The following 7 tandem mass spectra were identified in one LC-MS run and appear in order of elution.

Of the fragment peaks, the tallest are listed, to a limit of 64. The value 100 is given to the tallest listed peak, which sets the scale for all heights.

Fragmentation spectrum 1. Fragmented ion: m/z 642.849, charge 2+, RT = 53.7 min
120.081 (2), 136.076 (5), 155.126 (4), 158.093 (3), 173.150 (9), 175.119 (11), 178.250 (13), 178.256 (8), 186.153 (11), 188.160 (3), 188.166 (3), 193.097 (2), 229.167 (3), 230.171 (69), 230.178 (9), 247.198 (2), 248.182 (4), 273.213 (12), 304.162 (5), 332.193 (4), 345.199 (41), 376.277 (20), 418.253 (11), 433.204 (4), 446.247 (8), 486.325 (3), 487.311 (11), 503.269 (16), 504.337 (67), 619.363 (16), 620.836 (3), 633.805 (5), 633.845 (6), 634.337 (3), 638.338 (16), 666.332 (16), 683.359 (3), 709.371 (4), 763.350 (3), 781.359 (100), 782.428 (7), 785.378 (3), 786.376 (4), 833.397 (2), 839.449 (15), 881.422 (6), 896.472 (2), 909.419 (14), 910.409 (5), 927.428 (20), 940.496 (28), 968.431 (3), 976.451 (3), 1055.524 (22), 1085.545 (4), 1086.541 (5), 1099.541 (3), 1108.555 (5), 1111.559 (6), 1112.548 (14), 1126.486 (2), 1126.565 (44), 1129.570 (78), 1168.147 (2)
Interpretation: [+229.1629]-DTGYDQK[+229.1629], probability 0.99
Mods: a TMT 6/10/11-plex tag on the N-terminus and a TMT 6/10/11-plex tag on K7
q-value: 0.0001
Fragment ions:
376.277 → y1
504.337 → y2
619.363 → y3
782.428 → y4
839.449 → y5
940.496 → y6
345.199 → b1
446.247 → b2
503.269 → b3
666.332 → b4
781.359 → b5
909.419 → b6
486.325 → y2-H2O
487.311 → y2-NH3
763.350 → b5-H2O
418.253 → a2
638.338 → a4
881.422 → a6
633.845 → prec-H2O++
634.337 → prec-NH3++
136.076 → Y immonium
230.171 → intact tag

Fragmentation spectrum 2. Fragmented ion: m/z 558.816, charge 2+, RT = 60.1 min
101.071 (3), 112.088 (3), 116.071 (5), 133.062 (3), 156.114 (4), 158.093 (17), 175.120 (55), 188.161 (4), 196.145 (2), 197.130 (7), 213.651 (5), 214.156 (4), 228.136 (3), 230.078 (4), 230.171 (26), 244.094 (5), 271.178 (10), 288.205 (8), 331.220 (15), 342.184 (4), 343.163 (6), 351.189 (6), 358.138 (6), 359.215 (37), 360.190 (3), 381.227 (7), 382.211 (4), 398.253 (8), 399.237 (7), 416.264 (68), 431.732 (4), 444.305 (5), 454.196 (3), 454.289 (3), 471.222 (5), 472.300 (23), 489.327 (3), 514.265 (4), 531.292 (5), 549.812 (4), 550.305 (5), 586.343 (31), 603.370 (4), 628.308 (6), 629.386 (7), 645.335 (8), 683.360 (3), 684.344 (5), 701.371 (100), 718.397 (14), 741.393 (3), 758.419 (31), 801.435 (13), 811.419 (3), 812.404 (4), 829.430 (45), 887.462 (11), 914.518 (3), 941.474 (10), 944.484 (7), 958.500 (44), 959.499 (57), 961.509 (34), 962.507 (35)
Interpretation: [+229.1629]-ELNDQIR, probability 0.99
Mods: a TMT 6/10/11-plex tag on the N-terminus
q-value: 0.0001
Fragment ions:
175.120 → y1
288.205 → y2
416.264 → y3
531.292 → y4
645.335 → y5
758.419 → y6
359.215 → b1
472.300 → b2
586.343 → b3
701.371 → b4
829.430 → b5
158.093 → y1-NH3
271.178 → y2-NH3
398.253 → y3-H2O
399.237 → y3-NH3
514.265 → y4-NH3
628.308 → y5-NH3
741.393 → y6-NH3
454.289 → b2-H2O
683.360 → b4-H2O
684.344 → b4-NH3
811.419 → b5-H2O
812.404 → b5-NH3
331.220 → a1
444.305 → a2
801.435 → a5
549.812 → prec-H2O++
550.305 → prec-NH3++
228.136 → internal-LN
230.078 → internal-ND
244.094 → internal-DQ
343.163 → internal-LND
358.138 → internal-NDQ
471.222 → internal-LNDQ
101.071 → Q immonium
112.088 → R-NH3 immonium
230.171 → intact tag

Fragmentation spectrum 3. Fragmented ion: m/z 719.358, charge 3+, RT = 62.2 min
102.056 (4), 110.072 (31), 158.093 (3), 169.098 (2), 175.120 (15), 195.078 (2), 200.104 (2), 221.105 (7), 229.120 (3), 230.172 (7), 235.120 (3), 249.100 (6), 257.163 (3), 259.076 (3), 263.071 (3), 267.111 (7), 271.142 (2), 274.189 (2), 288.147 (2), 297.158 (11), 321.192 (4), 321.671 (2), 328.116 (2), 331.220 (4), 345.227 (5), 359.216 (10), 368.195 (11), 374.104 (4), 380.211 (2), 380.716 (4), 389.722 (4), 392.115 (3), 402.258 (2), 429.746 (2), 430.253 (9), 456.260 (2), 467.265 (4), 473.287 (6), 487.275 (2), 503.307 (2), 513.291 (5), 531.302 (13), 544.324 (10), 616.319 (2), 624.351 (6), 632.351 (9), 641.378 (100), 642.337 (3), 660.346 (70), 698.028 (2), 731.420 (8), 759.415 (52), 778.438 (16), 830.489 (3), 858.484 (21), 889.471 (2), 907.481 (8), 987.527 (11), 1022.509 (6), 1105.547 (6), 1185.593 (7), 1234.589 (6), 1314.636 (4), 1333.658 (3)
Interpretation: [+229.1629]-EATEVVEM[+15.9949]DEHPAQAVR, probability 0.99
Mods: a TMT 6/10/11-plex tag on the N-terminus and oxidation on M8
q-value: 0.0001
Fragment ions:
175.120 → y1
274.189 → y2
345.227 → y3
473.287 → y4
544.324 → y5
641.378 → y6
321.192 → y6++
778.438 → y7
389.722 → y7++
907.481 → y8
1022.509 → y9
359.216 → b1
430.253 → b2
531.302 → b3
660.346 → b4
759.415 → b5
858.484 → b6
987.527 → b7
158.093 → y1-NH3
257.163 → y2-NH3
456.260 → y4-NH3
624.351 → y6-NH3
889.471 → y8-H2O
1105.547 → y10-CH4SO
1234.589 → y11-CH4SO
1333.658 → y12-CH4SO
513.291 → b3-H2O
642.337 → b4-H2O
1185.593 → b9-CH4SO
1314.636 → b10-CH4SO
331.220 → a1
402.258 → a2
503.307 → a3
632.351 → a4
731.420 → a5
830.489 → a6
698.028 → prec-CH4SO+++
169.098 → internal-PA
200.104 → internal-AQ
229.120 → internal-EV
235.120 → internal-HP
249.100 → internal-EH-H2O
263.071 → internal-M[+15.9949]D
267.111 → internal-EH
271.142 → internal-AQA
297.158 → internal-PAQ
368.195 → internal-PAQA
374.104 → internal-EM[+15.9949]D-H2O
392.115 → internal-EM[+15.9949]D
467.265 → internal-PAQAV
102.056 → E immonium
110.072 → H immonium
230.172 → intact tag

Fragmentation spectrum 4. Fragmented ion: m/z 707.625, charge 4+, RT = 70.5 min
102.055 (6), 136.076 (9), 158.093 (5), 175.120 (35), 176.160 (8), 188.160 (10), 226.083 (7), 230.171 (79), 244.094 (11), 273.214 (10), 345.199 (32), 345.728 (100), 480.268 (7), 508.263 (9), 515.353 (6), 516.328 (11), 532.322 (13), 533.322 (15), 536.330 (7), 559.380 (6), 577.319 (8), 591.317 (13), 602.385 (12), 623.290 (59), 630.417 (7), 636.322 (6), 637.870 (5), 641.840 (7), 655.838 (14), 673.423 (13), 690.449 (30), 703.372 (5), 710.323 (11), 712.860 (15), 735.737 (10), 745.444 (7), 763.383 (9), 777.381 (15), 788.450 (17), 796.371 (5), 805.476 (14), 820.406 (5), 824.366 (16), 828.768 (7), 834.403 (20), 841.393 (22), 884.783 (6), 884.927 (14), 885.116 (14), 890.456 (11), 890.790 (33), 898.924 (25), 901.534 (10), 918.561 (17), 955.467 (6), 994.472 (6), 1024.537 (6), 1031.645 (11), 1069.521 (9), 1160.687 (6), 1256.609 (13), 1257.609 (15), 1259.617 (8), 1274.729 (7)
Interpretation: [+229.1629]-DYDSNK[+229.1629]ENENELLDASK[+229.1629]R, probability 0.99
Mods: a TMT 6/10/11-plex tag on the N-terminus, a TMT 6/10/11-plex tag on K6 and a TMT 6/10/11-plex tag on K17
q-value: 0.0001
Fragment ions:
175.120 → y1
690.449 → y4
345.728 → y4++
805.476 → y5
918.561 → y6
1031.645 → y7
516.328 → y7++
1160.687 → y8
1274.729 → y9
637.870 → y9++
735.737 → y15+++
345.199 → b1
508.263 → b2
623.290 → b3
710.323 → b4
824.366 → b5
591.317 → b6++
655.838 → b7++
712.860 → b8++
777.381 → b9++
834.403 → b10++
898.924 → b11++
955.467 → b12++
1069.521 → b14++
158.093 → y1-NH3
515.353 → y2-NH3
602.385 → y3-NH3
673.423 → y4-NH3
788.450 → y5-NH3
901.534 → y6-NH3
480.268 → a2
796.371 → a5
703.372 → prec-NH3++++
226.083 → internal-EN-H2O
244.094 → internal-EN
102.055 → E immonium
136.076 → Y immonium
230.171 → intact tag

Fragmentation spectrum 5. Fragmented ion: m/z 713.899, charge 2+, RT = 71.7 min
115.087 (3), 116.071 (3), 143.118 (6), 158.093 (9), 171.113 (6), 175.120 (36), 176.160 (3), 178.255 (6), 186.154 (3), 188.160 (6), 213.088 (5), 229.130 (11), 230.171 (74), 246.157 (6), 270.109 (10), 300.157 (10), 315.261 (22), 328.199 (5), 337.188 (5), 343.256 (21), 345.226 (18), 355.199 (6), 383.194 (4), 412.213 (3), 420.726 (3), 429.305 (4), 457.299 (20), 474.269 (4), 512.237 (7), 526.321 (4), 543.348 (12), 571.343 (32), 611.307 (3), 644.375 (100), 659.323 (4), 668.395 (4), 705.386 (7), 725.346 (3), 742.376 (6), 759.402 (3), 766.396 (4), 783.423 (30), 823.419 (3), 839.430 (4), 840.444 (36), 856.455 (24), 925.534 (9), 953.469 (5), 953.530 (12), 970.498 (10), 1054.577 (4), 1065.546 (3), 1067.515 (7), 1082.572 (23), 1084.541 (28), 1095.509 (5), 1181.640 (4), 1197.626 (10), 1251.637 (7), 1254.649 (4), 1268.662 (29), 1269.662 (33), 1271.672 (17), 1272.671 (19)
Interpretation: [+229.1629]-INNPDGIEVAR, probability 0.99
Mods: a TMT 6/10/11-plex tag on the N-terminus
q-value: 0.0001
Fragment ions:
175.120 → y1
246.157 → y2
345.226 → y3
474.269 → y4
644.375 → y6
759.402 → y7
856.455 → y8
970.498 → y9
1084.541 → y10
343.256 → b1
457.299 → b2
571.343 → b3
668.395 → b4
783.423 → b5
840.444 → b6
953.530 → b7
1082.572 → b8
1181.640 → b9
158.093 → y1-NH3
229.130 → y2-NH3
328.199 → y3-NH3
742.376 → y7-NH3
839.430 → y8-NH3
953.469 → y9-NH3
1067.515 → y10-NH3
766.396 → b5-NH3
823.419 → b6-NH3
1065.546 → b8-NH3
315.261 → a1
429.305 → a2
543.348 → a3
925.534 → a7
1054.577 → a8
705.386 → prec-NH3++
143.118 → internal-GI-CO
171.113 → internal-GI
213.088 → internal-PD
270.109 → internal-PDG
300.157 → internal-GIE
383.194 → internal-PDGI
512.237 → internal-PDGIE
611.307 → internal-PDGIEV
230.171 → intact tag

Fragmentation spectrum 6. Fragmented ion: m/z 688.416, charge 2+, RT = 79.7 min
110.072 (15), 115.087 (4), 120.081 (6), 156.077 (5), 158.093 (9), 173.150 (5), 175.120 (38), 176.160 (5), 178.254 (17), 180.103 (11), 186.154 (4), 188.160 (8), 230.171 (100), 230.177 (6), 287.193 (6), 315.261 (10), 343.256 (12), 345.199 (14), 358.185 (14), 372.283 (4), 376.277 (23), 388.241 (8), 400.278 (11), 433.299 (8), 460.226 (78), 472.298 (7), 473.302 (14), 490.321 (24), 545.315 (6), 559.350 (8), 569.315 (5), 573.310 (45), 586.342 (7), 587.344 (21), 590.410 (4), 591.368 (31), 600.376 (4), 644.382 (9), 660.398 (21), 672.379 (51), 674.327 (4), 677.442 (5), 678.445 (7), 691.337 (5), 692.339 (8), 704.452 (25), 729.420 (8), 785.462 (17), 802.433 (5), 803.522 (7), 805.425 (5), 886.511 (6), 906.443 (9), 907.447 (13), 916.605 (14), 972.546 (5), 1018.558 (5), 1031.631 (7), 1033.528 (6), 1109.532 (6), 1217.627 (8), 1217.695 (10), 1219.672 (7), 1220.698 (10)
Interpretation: [+229.1629]-DDLVITGGK[+229.1629], probability 0.99
Mods: a TMT 6/10/11-plex tag on the N-terminus and a TMT 6/10/11-plex tag on K9
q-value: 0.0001
Fragment ions:
376.277 → y1
433.299 → y2
490.321 → y3
591.368 → y4
704.452 → y5
803.522 → y6
916.605 → y7
1031.631 → y8
345.199 → b1
460.226 → b2
573.310 → b3
672.379 → b4
785.462 → b5
886.511 → b6
545.315 → a3
644.382 → a4
230.171 → intact tag

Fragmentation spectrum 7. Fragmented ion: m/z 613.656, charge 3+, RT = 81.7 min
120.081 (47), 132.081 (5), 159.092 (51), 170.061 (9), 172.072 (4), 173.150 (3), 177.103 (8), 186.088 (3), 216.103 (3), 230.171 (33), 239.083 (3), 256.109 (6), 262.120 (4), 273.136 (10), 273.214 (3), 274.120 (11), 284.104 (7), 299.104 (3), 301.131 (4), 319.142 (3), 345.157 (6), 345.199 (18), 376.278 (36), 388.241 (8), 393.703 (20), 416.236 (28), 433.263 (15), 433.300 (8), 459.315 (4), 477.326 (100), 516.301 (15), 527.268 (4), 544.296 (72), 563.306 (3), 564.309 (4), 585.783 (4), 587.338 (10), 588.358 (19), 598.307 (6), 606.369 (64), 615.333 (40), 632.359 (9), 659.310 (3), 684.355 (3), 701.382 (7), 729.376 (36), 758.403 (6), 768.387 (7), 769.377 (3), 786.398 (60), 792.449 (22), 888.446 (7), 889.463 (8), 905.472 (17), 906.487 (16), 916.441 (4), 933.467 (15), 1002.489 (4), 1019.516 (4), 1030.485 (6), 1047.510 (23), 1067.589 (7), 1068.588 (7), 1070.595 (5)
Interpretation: [+229.1629]-DAQANGFNWETK[+229.1629], probability 0.99
Mods: a TMT 6/10/11-plex tag on the N-terminus and a TMT 6/10/11-plex tag on K12
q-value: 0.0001
Fragment ions:
376.278 → y1
477.326 → y2
606.369 → y3
792.449 → y4
906.487 → y5
345.199 → b1
416.236 → b2
544.296 → b3
615.333 → b4
729.376 → b5
786.398 → b6
933.467 → b7
1047.510 → b8
459.315 → y2-H2O
588.358 → y3-H2O
889.463 → y5-NH3
527.268 → b3-NH3
598.307 → b4-NH3
768.387 → b6-H2O
769.377 → b6-NH3
916.441 → b7-NH3
1030.485 → b8-NH3
388.241 → a2
516.301 → a3
587.338 → a4
701.382 → a5
758.403 → a6
905.472 → a7
1019.516 → a8
172.072 → internal-NG
186.088 → internal-AN
262.120 → internal-FN
273.136 → internal-NW-CO
301.131 → internal-NW
319.142 → internal-NGF
120.081 → F immonium
159.092 → W immonium
230.171 → intact tag

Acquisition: The sample analysed here came from Desulfitobacterium hafniense DCB-2. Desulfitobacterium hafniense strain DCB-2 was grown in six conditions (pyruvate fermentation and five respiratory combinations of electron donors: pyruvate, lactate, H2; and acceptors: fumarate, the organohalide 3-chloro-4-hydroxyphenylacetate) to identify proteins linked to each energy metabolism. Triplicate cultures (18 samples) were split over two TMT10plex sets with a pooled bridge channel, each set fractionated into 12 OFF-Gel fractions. The sample: strain: DCB-2; material: cells; extract: OFF-Gel peptide fraction; fraction: 01. Proteolysis was carried out with trypsin. MS/MS on Orbitrap Fusion Lumos, fragmentation by HCD.